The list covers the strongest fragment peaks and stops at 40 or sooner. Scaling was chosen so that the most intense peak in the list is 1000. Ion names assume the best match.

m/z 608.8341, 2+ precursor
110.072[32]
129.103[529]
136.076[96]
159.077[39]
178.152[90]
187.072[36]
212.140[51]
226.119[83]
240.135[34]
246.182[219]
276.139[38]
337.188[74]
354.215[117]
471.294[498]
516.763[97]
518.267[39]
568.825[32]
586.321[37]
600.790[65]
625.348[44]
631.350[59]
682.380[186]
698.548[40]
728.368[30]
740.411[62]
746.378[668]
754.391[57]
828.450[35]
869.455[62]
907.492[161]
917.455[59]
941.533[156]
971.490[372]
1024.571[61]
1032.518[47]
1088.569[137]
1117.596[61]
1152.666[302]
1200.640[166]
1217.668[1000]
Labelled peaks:
746.378: b6
471.294: y4
971.490: b8
246.182: y2
682.380: y6-NH3
907.492: b8-CH4SO
941.533: y8
1088.569: y9
354.215: internal-PQK
226.119: internal-PQ
1024.571: y9-CH4SO
631.350: b5
212.140: b2-CH4SO
518.267: b4
276.139: b2
586.321: y5
828.450: y7
728.368: b6-H2O
Candidate: KM[+15.9949]LEIDPQKV
How sure: 0.99
Also possible: none
Theoretical neutral mass: 1215.6533 Da | Precursor error: +0.3 ppm | Explained intensity: 49% | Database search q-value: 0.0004 | Protein's organism: Homo sapiens | Order not shown by the fragments: P7-Q8, K9-V10

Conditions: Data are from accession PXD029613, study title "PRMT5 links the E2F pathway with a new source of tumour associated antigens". The sample was prepared from Homo sapiens. Sample details: strain: HCT116; material: colon cancer cells. No protease step here; the peptides were measured undigested. The peptides were measured on Orbitrap Fusion Lumos.